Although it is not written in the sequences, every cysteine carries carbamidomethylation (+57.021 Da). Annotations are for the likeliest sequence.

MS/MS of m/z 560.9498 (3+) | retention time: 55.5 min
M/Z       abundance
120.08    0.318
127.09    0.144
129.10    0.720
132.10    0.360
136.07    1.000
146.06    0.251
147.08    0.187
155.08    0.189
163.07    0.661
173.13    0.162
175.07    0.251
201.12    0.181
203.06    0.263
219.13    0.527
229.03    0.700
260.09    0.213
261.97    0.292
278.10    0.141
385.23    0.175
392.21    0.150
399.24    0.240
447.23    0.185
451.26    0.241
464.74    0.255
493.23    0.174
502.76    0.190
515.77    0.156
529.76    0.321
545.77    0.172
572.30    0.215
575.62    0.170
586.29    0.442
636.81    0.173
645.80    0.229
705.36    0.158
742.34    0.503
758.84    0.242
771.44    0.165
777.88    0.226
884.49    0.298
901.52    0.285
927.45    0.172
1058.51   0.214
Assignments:
* 132.10 = y1
* 219.13 = y2
* 399.24 = b3
* 927.45 = b8
* 1058.51 = b9
* 529.76 = b9++
* 586.29 = b10++
* 201.12 = y2-H2O
* 493.23 = y4-NH3
* 136.07 = Y immonium
Sequences that fit:
#1 KRNVEGQDMLYQSL (90%)
Formula: C71H117N21O24S
Precursor mass error: -1.5 ppm
Intensity explained: 29%
Cleavages seen: 6 of 13
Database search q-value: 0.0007
Stretches of unproven order: K1-N3, V4-D8, Y11-Q12

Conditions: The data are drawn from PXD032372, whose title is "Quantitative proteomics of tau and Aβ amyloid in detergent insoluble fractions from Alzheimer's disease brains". Sampled organism(s): Homo sapiens. The proteins underwent Lys-N digestion. Spectra were acquired by HCD fragmentation; the instrument was Orbitrap Eclipse.